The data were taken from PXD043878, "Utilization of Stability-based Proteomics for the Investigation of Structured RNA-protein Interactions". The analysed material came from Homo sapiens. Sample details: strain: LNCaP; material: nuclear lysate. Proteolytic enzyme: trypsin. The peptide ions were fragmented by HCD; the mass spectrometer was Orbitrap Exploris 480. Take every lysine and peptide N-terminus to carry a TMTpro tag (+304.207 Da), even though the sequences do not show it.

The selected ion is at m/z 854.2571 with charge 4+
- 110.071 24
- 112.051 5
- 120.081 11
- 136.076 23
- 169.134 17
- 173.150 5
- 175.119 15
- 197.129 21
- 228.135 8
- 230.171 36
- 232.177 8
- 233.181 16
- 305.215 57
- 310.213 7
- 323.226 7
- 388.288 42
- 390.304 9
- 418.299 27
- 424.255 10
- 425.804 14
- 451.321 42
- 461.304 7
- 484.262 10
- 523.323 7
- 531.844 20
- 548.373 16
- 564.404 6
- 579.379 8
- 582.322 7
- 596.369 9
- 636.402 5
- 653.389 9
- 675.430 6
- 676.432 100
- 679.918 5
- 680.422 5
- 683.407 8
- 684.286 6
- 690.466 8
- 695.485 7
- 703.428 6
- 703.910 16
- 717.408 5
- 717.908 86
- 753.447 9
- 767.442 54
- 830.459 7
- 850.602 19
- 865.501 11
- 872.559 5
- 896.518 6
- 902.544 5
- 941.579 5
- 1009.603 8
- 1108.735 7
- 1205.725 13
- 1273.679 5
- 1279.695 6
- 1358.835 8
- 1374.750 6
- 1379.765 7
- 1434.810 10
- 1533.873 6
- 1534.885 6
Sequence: LKPDEGGEVPVLNVSYKPQK, 99%
Formula: C131[13C]28H261N29[15N]8O43
Monoisotopic mass: 3413.0076 Da
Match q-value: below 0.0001
Protein match: ATP-binding cassette sub-family E member 1 (ABCE1, P61221)
Position in protein: 396-415
Organism: Homo sapiens
Measured neutral mass: 3412.999 Da
Fragment assignments:
y1	451.321
y2	579.379
y3	676.432
y4	1108.735
y5^2	636.402
y6	1358.835
y6^2	679.918
b1	418.299
b2	850.602
b2^2	425.804
b4^2	531.844
b5^2	596.369
b7^2	653.389
b8	1434.810
b8^2	717.908
b9	1533.873
b9^2	767.442
b11^2	865.501
a1	390.304
int VP-CO	169.134
int VP	197.129
int LN	228.135
int PVL	310.213
int PVLN	424.255
int PVLNV	523.323
int SYK	683.407
Y immonium	136.076
cleaved tag	305.215
y6^2 13C	680.422
b9 13C	1534.885